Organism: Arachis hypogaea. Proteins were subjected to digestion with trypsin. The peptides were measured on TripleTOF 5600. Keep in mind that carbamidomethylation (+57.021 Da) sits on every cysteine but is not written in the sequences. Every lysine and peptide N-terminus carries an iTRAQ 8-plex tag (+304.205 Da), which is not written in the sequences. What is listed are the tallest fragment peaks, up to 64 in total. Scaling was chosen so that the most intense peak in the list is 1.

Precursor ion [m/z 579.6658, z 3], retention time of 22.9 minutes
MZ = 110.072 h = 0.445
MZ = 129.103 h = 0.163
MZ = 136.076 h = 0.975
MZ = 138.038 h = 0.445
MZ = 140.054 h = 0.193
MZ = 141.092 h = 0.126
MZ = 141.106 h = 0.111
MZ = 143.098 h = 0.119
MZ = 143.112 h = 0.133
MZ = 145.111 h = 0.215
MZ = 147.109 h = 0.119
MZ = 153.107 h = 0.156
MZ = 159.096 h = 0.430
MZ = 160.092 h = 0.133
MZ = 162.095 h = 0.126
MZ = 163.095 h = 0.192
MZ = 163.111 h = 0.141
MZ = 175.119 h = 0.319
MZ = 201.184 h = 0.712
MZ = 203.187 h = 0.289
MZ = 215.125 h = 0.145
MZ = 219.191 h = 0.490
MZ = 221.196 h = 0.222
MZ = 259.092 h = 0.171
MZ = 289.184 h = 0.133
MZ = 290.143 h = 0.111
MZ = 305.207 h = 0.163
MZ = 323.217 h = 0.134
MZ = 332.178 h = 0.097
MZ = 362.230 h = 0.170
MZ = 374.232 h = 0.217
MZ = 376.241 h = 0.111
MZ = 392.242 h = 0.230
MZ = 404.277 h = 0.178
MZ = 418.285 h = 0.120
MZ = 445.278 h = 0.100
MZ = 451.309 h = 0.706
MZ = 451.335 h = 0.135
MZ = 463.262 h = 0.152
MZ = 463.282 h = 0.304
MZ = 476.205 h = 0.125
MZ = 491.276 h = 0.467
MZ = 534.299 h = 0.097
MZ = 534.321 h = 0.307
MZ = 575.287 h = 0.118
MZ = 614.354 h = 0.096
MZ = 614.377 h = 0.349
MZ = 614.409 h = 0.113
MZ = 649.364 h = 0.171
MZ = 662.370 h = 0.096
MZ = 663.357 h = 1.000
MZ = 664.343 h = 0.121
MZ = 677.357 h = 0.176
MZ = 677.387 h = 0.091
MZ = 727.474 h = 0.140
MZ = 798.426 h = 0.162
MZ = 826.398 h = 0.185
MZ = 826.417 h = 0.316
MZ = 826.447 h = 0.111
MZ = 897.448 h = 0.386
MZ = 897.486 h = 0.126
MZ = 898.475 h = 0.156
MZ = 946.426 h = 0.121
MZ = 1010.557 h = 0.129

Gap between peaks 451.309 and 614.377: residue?
The residue matching the gap of 163.068 is tyrosine (Y), residue mass 163.063.

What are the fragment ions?
451.31 [y1+], 614.38 [y2+], 727.47 [y3+], 392.24 [b1+], 463.28 [b2+], 534.32 [b3+], 663.36 [b4+], 826.42 [b5+], 897.45 [b6+], 1010.56 [b7+], 445.28 [b2-H2O+], 798.43 [a5+], 136.08 [Y immonium]

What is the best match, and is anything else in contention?
SAAEYAILYK (confidence 99%)

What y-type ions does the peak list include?
y1, y2 and y3.

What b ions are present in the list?
b1, b2, b3, b4, b5, b6 and b7.

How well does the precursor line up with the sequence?
With a calculated m/z of 579.6729, the error comes to -12.3 ppm.